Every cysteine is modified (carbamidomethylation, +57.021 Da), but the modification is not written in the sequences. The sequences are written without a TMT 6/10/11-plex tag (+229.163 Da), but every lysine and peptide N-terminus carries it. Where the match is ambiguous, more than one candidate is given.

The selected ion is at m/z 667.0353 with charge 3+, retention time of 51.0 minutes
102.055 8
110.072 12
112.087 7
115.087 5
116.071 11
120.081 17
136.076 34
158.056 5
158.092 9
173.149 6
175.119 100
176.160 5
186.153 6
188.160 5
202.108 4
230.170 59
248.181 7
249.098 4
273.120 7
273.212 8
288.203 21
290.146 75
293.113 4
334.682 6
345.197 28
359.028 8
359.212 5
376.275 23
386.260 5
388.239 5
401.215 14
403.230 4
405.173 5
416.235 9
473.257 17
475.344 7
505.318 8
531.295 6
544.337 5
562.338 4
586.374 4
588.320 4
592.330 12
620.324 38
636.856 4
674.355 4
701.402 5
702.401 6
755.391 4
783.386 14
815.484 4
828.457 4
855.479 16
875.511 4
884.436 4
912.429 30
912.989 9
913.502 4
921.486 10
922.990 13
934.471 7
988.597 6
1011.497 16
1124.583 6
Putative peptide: DAGFYEVILKDDR
Confidence in the match: near certain
Chemical formula: C85[13C]8H145N19[15N]2O27 | Monoisotopic mass: 1998.0828 Da | Mass error: +0.6 ppm | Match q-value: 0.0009 | Stretches of unproven order: L9-K10
Identified fragments: 175.119 y1; 290.146 y2; 230.170 tag ion; 620.324 b4; 136.076 imm. Y; 912.429 b6; 345.197 b1; 120.081 imm. F; 473.257 b3; 855.479 b11 2+; 1011.497 b7; 783.386 b5; 592.330 a4; 416.235 b2; 158.092 y1-NH3; 912.989 b12 2+; 102.055 imm. E; 273.120 y2-NH3; 112.087 imm. R-NH3; 988.597 y6; 1124.583 b8; 544.337 y7 2+; 388.239 a2; 701.402 int. LKDD; 405.173 y3; 755.391 a5; 293.113 int. YE; 875.511 y5; 586.374 int. LKD; 884.436 a6; 588.320 int. KDD

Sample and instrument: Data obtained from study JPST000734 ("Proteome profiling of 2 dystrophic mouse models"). Organism of origin: Mus musculus. Sample conditions: strain: C57BL/6 background; material: tibialis anterior muscle; health: mixed: healthy and Duchenne muscular dystrophy models; time: 16 weeks of age; multiplexed genotypes: wild type, mdx, mdx52 (3 mice each); fraction: IEF fraction 14. The peptides come from proteins digested with trypsin. Instrument = Q Exactive; fragmentation = HCD.